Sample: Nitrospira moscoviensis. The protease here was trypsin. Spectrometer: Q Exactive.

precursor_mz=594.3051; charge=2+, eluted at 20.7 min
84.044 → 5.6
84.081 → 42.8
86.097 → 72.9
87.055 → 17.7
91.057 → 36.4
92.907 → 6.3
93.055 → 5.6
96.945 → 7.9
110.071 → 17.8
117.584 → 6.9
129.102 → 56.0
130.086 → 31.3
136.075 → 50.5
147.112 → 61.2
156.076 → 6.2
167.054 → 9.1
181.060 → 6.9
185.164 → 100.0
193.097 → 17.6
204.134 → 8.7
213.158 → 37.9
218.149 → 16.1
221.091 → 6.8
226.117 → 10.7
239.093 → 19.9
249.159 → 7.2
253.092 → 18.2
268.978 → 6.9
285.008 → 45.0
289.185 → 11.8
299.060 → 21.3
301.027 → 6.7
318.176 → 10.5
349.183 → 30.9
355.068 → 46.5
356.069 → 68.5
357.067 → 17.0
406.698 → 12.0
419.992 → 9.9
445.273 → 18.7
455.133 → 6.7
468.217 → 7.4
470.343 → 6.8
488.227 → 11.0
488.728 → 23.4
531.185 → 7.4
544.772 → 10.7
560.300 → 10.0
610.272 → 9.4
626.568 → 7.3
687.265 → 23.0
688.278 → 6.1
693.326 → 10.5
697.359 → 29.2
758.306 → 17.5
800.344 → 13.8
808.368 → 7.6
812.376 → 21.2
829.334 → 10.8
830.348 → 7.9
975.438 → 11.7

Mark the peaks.
m/z 147.11: y1
m/z 218.15: y2
m/z 289.19: y3
m/z 445.27: y5
m/z 560.30: y6
m/z 697.36: y7
m/z 349.18: y7²⁺
m/z 406.70: y8²⁺
m/z 975.44: y9
m/z 488.23: y9²⁺
m/z 544.77: y10²⁺
m/z 213.16: b2
m/z 129.10: y1-H2O
m/z 130.09: y1-NH3
m/z 185.16: a2
m/z 253.09: internal-DH
m/z 84.08: imm. K-NH3
m/z 86.10: imm. L/I
m/z 110.07: imm. H
m/z 136.08: imm. Y

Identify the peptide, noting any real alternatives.
VLYDHDGVAAK 0.99

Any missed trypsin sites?
None present.

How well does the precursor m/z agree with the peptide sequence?
The error is -2.2 ppm, given a calculated m/z of 594.3064.

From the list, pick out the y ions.
y1, y2, y3, y5, y6, y7, y8, y9 and y10.

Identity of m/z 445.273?
The annotation at m/z 445.273 is y5, which stands for the last 5 residues (GVAAK), charge 1+.